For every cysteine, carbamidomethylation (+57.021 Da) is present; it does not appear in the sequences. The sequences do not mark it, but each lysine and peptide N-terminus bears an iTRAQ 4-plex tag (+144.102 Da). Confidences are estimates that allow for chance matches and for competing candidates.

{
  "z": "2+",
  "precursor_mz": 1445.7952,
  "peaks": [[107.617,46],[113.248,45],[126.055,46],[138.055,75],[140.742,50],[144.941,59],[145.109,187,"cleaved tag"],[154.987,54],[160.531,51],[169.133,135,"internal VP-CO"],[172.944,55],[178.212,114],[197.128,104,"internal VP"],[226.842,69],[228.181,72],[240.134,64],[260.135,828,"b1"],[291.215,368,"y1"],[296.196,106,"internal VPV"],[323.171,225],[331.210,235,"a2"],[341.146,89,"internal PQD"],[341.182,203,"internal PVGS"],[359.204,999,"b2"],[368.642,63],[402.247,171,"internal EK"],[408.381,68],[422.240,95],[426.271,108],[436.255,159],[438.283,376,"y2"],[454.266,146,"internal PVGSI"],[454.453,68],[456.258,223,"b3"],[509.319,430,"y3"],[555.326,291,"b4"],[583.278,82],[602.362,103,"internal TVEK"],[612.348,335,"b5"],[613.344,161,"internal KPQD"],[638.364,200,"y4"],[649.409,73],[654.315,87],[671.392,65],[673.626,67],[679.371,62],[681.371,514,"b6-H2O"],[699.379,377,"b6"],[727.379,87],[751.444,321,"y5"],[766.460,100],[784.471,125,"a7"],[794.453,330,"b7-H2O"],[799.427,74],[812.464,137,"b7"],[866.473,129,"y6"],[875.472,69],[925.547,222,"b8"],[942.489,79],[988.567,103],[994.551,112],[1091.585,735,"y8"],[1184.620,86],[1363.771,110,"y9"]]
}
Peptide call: DVPVGSIICITVEKPQDIEAFK - confident, 99%
Modifications: only the fixed ones
Theoretical neutral mass: 2889.5887 Da
Explained intensity: 76%
From protein: Dihydrolipoyllysine-residue acetyltransferase component of pyruvate dehydrogenase complex, mitochondrial (Dlat, Q8BMF4)
Location: 155-176
Taxon: Mus musculus

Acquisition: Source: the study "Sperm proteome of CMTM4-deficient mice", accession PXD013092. Source organism: Mus musculus. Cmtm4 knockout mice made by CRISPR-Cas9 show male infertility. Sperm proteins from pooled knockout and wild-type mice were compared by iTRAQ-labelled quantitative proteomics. Sample conditions: material: sperm; itraq mix: Cmtm4 knockout and wild type. Digestion of the proteins employed trypsin. The experiment used Q Exactive as its mass spectrometer.